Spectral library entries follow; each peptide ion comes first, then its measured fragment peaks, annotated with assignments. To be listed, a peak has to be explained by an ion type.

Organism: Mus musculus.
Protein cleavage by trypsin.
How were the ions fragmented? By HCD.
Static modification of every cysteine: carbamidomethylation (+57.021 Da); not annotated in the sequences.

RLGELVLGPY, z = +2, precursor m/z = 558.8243
productMz=136.08; intensity=0.11; ion=imm. Y
productMz=182.08; intensity=0.03; ion=y1
productMz=279.13; intensity=1.00; ion=y2
productMz=336.15; intensity=0.35; ion=y3
productMz=456.26; intensity=0.09; ion=b4
productMz=541.35; intensity=0.02; ion=a5
productMz=569.34; intensity=0.18; ion=b5
productMz=640.41; intensity=0.25; ion=a6
productMz=668.41; intensity=0.37; ion=b6
productMz=753.50; intensity=0.33; ion=a7
productMz=781.49; intensity=0.31; ion=b7
productMz=810.52; intensity=0.19; ion=a8
productMz=838.51; intensity=0.60; ion=b8
Conf.: 0.99

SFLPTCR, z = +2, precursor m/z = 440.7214
productMz=112.09; intensity=0.03; ion=imm. R-NH3
productMz=120.08; intensity=0.28; ion=imm. F
productMz=171.11; intensity=0.03; ion=internal PT-CO
productMz=175.12; intensity=0.14; ion=y1
productMz=199.11; intensity=0.03; ion=internal PT
productMz=207.11; intensity=1.00; ion=a2
productMz=235.11; intensity=0.46; ion=b2
productMz=267.13; intensity=0.23; ion=y4++
productMz=318.12; intensity=0.04; ion=y2-NH3
productMz=323.67; intensity=0.03; ion=y5++
productMz=335.15; intensity=0.03; ion=y2
productMz=436.20; intensity=0.10; ion=y3
productMz=515.24; intensity=0.05; ion=y4-H2O
productMz=516.22; intensity=0.06; ion=y4-NH3
productMz=533.25; intensity=0.95; ion=y4
productMz=646.33; intensity=0.24; ion=y5
Conf.: 0.98

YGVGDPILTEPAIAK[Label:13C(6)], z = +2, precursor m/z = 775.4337
productMz=129.10; intensity=0.25; ion=internal GV-CO
productMz=135.12; intensity=0.23; ion=y1-H2O
productMz=136.08; intensity=0.54; ion=imm. Y
productMz=153.13; intensity=0.16; ion=y1
productMz=157.10; intensity=0.19; ion=internal GV
productMz=169.10; intensity=0.12; ion=internal PA
productMz=183.15; intensity=0.39; ion=internal PI-CO
productMz=193.10; intensity=0.11; ion=a2
productMz=211.14; intensity=0.37; ion=internal PI
productMz=221.09; intensity=0.87; ion=b2
productMz=224.17; intensity=0.26; ion=y2
productMz=272.12; intensity=0.28; ion=internal VGD
productMz=282.18; intensity=0.16; ion=internal PAI
productMz=320.16; intensity=0.17; ion=b3
productMz=324.23; intensity=0.15; ion=internal PIL
productMz=326.17; intensity=0.08; ion=internal DPI
productMz=329.15; intensity=0.28; ion=internal GVGD
productMz=337.25; intensity=0.10; ion=y3
productMz=353.22; intensity=0.13; ion=internal PAIA
productMz=464.21; intensity=0.14; ion=a5
productMz=492.21; intensity=0.35; ion=b5
productMz=505.34; intensity=1.00; ion=y5
productMz=529.83; intensity=0.16; ion=y10++
productMz=554.32; intensity=0.13; ion=internal PILTE
productMz=634.39; intensity=0.13; ion=y6
productMz=735.43; intensity=0.37; ion=y7
productMz=848.52; intensity=0.50; ion=y8
productMz=961.60; intensity=0.13; ion=y9
productMz=1058.65; intensity=0.82; ion=y10
productMz=1230.70; intensity=0.18; ion=y12
Conf.: 0.99